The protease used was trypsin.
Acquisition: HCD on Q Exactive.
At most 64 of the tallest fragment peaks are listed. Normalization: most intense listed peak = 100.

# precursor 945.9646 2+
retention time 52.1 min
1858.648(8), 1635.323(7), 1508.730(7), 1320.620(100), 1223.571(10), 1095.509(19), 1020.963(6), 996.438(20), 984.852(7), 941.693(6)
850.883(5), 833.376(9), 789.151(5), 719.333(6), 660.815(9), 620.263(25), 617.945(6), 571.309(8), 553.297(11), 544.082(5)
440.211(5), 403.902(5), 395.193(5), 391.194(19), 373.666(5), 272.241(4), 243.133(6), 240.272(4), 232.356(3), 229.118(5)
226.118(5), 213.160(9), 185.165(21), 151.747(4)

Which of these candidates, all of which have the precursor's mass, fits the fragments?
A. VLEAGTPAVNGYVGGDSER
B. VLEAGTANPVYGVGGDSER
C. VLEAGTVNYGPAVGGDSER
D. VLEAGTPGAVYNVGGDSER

D, which is VLEAGTPGAVYNVGGDSER.

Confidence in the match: 99%
Fragment assignments:
- 1320.620: y13
- 620.263: y6
- 185.165: a2
- 996.438: y9
- 1095.509: y10
- 391.194: y3
- 553.297: b6-18
- 1223.571: y12
- 660.815: y13^2
- 833.376: y8
- 213.160: b2
- 571.309: b6
- 719.333: y7
- 243.133: int. LE
- 226.118: int. PGA